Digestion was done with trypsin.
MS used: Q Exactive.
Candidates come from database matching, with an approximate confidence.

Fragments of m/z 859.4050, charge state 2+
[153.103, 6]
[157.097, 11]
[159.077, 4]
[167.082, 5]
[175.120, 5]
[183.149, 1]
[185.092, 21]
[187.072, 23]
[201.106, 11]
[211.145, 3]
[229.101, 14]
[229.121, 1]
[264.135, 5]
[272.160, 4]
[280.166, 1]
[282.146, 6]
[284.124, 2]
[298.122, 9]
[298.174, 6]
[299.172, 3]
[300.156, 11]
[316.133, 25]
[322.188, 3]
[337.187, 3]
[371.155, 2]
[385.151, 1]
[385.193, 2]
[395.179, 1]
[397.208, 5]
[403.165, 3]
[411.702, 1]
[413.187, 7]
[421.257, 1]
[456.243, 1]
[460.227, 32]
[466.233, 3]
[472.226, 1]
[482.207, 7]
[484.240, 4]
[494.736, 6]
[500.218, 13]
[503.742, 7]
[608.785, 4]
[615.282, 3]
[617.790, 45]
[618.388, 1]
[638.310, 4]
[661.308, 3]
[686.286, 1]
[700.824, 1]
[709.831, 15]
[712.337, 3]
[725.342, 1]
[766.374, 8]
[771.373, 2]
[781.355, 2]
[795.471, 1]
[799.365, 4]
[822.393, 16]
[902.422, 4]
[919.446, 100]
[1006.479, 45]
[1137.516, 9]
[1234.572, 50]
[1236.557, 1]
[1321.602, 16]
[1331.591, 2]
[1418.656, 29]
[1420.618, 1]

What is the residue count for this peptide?
Residues: 16.

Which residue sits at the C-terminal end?
Arginine, R.

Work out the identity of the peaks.
175.120	y1 +R
322.188	y2 +F
421.257	y3 +V
638.310	y5 +GC(cam)
725.342	y6 +S
822.393	y7 +P
919.446	y8 +P
460.227	y8^2
1006.479	y9 +S
503.742	y9^2
1234.572	y11 +PM
617.790	y11^2
1321.602	y12 +S
661.308	y12^2
1418.656	y13 +P
709.831	y13^2
766.374	y14^2 +L
187.072	b2 +GE
300.156	b3 +L
397.208	b4 +P
484.240	b5 +S
712.337	b7 +PM
799.365	b8 +S
1137.516	b12
902.422	y8-17
494.736	y9-18^2
608.785	y11-18^2
700.824	y13-18^2
282.146	b3-18
466.233	b5-18
781.355	b8-18
159.077	a2
272.160	a3
456.243	a5
771.373	a8
157.097	int. PS-28
167.082	int. PS-18
183.149	int. LP-28
185.092	int. PS
201.106	int. PM-28
211.145	int. LP
229.101	int. PM
280.166	int. LPS-18
298.122	int. SPM-18
298.174	int. LPS
316.133	int. SPM
403.165	int. SPMS
413.187	int. PSPM
500.218	int. PSPMS

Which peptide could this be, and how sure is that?
1. GELPSPMSPPSGC(cam)VFR - 99%

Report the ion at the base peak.
The peak at m/z 919.446 belongs to y8, i.e. the last 8 residues (PPSGCVFR), charge 1+.

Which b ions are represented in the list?
b2, b3, b4, b5, b7, b8 and b12.

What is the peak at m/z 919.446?
The signal at m/z 919.446 corresponds to y8, namely the last 8 residues (PPSGCVFR), charge 1+.

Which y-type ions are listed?
y1, y2, y3, y5, y6, y7, y8, y9, y11, y12, y13 and y14.